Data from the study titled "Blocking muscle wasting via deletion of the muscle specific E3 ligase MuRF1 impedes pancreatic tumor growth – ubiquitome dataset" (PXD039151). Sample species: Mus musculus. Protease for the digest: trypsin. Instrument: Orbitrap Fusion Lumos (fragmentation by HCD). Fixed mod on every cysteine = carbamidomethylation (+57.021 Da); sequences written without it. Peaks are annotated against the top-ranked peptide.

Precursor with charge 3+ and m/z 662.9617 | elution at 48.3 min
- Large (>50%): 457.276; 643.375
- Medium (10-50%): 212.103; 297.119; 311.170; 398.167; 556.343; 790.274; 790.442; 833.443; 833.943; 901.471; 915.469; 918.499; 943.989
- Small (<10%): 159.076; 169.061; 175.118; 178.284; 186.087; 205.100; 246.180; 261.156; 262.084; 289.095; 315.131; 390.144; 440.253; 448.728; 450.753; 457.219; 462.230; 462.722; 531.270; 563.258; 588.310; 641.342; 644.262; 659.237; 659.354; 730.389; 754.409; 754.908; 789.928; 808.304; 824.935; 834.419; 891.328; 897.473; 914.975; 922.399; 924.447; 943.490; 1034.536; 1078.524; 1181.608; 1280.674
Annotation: 246.18 [y_2], 457.28 [y_4], 556.34 [y_5], 643.38 [y_6], 790.44 [y_7], 918.50 [y_8], 1078.52 [y_9], 315.13 [b_3], 440.25 [y_4-NH3], 901.47 [y_8-NH3], 450.75 [y_8-H2O(2+)], 169.06 [b_2-H2O], 297.12 [b_3-H2O], 398.17 [b_4-H2O], 659.24 [b_6-H2O], 790.27 [b_7-H2O], 891.33 [b_8-H2O], 159.08 [a_2], 186.09 [internal GQ], 212.10 [internal PN], 262.08 [internal TC], 289.10 [internal CQ], 311.17 [internal VPN], 390.14 [internal QTC], 462.23 [internal QFSV]
Match: EGQTCTMTCQFSVPNVK
Certainty: confident, 99%
Chemical formula: C81H131N23O29S3; Calculated mass: 1985.8645 Da; Backbone bonds with an ion: 8 of 16; From protein: Titin (Ttn, A2ASS6); Location: 9646-9662; Protein's organism: Mus musculus